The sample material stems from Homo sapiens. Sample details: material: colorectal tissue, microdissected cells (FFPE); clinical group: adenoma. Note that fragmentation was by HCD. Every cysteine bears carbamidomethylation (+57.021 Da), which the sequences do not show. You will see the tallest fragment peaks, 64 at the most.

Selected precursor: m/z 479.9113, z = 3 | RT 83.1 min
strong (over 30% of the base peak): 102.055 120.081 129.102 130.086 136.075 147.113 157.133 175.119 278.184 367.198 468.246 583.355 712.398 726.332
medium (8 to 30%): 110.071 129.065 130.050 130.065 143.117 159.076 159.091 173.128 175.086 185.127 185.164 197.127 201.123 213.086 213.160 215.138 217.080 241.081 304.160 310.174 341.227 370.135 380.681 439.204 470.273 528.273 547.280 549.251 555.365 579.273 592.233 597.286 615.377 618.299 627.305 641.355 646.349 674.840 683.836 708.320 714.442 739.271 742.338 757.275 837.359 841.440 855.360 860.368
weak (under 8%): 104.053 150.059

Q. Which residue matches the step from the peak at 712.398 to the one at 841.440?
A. For a gap of 129.042, the match is glutamate (E), with residue mass 129.043.

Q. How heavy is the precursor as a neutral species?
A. Taking the proton mass 1.00728 off the m/z and then multiplying by 3 gives 1436.712 Da.

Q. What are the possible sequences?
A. ALRELEEETGYK (0.99)

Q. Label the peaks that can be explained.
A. Imm-E at 102.055 | y1-H2O at 129.102 | y1-NH3 at 130.086 | Imm-Y at 136.075 | y1 at 147.113 | a2 at 157.133 | internal-TG at 159.076 | b2 at 185.127 | y2 at 310.174 | b3 at 341.227 | y3 at 367.198 | y4 at 468.246 | b4 at 470.273 | internal-RELE at 528.273 | y9++ at 549.251 | y5-H2O at 579.273 | b5 at 583.355 | y5 at 597.286 | y10-H2O++ at 618.299 | y10++ at 627.305 | y11-H2O++ at 674.840 | y11++ at 683.836 | y6-H2O at 708.320 | b6 at 712.398 | y6 at 726.332 | y7-H2O at 837.359 | b7 at 841.440 | y7 at 855.360